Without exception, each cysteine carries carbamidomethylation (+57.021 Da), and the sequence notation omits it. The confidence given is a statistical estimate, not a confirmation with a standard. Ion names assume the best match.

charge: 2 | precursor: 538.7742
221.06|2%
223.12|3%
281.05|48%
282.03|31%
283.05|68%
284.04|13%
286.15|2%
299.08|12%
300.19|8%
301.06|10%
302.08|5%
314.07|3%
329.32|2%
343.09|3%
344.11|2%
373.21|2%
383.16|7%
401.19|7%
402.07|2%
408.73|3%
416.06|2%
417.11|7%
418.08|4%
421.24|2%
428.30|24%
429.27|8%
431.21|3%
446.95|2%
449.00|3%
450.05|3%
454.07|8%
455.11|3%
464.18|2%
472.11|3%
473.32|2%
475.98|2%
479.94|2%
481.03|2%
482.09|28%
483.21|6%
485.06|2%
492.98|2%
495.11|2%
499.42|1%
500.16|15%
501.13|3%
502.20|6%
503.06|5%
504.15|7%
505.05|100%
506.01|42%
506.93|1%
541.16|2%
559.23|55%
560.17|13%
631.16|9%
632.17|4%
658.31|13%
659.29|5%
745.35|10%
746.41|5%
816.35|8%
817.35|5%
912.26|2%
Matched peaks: {"y4": 428.30, "y5 +M": 559.23, "y6 +V": 658.31, "y7 +S": 745.35, "y7^2": 373.21, "y8 +A": 816.35, "y8^2": 408.73, "b3-18": 314.07, "b4-18": 401.19, "b5-18": 500.16, "b6-18": 631.16, "b4-18 iso1": 402.07, "y4 iso1": 429.27, "b5-18 iso1": 501.13, "y5 iso1": 560.17, "b6-18 iso1": 632.17, "y6 iso1": 659.29, "y7 iso1": 746.41, "y8 iso1": 817.35}
ID: EMASVMPLAK
Confidence: 0.99
Other candidates: none
Elemental formula: C46H81N11O14S2 | Error: -6.3 ppm | Explained intensity: 29% | Bonds covered: 5 of 9 | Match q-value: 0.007 | Protein: DUF3313 domain-containing protein (PP_3145, Q88I56) | Residues: 151-160

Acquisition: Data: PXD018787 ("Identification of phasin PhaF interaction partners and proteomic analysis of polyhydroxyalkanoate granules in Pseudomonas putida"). Derived from Pseudomonas putida KT2440. Pull-down eluates or isolated PHA granules run briefly on SDS-PAGE, two gel slices trypsin-digested; nanoLC on Acclaim PepMap C18 (110 min gradient), LTQ-Orbitrap Velos positive mode, top-15 CID. Conditions of this sample: strain: KT2440; material: PHA granules; medium: M63 nitrogen-limited minimal medium with 15 mM sodium octanoate; time: 24 hours; extract: glycerol gradient granule isolation. enzyme=trypsin. These are CID spectra acquired on LTQ Orbitrap Velos. Fragment masses are of low resolution, good to about 0.5 m/z.